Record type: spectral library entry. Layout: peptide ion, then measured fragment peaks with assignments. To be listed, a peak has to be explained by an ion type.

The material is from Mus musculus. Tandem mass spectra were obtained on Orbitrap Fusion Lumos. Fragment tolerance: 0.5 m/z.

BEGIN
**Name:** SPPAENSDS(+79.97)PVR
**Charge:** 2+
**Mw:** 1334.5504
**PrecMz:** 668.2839
mz                 relative abundance assignment
156.98             100                a2 or y1-H2O
175.04             32                 y1
185.12             45                 b2
371.18             68                 y3
1053.50            89                 y10-H3PO4
1054.47            47                 y9
1151.28            40                 y10
END
Posterior probability: 0.95

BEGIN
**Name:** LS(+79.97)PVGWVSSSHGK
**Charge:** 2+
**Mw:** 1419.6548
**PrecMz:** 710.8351
mz                 relative abundance assignment
129.09             61                 y1-H2O
183.12             24                 b2-H3PO4
204.11             23                 y2
280.11             31                 b3-H3PO4
324.11             19                 y3-NH3
341.15             52                 y3
351.14             85                 y7^2
360.00             22                 b3-H2O
428.27             22                 y4
602.30             82                 y6
603.44             36                 y6 iso1
661.46             55                 precursor-H3PO4^2
692.25             25                 a6
701.33             69                 y7
887.31             33                 y8
944.35             100                y9
945.37             50                 y9 iso1
1043.44            39                 y10
END
Posterior probability: 0.99

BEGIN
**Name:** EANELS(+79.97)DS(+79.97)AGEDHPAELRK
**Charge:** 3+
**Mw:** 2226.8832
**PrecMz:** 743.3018
mz                 relative abundance assignment
129.10             32                 y1-H2O
200.88             18                 b2
297.11             45                 b3-H2O
315.19             23                 b3
357.24             22                 y6^2
416.21             27                 y3
426.12             35                 b4-H2O or y7^2
545.18             33                 y4
611.77             26                 y11^2
616.19             19                 y5
646.45             49                 y12-H3PO4^2
695.66             21                 y12^2
703.95             36                 y13-H3PO4^2
713.44             100                y6
714.38             28                 y6 iso1
850.59             37                 y7
851.55             19                 y7 iso1
END
Posterior probability: 0.99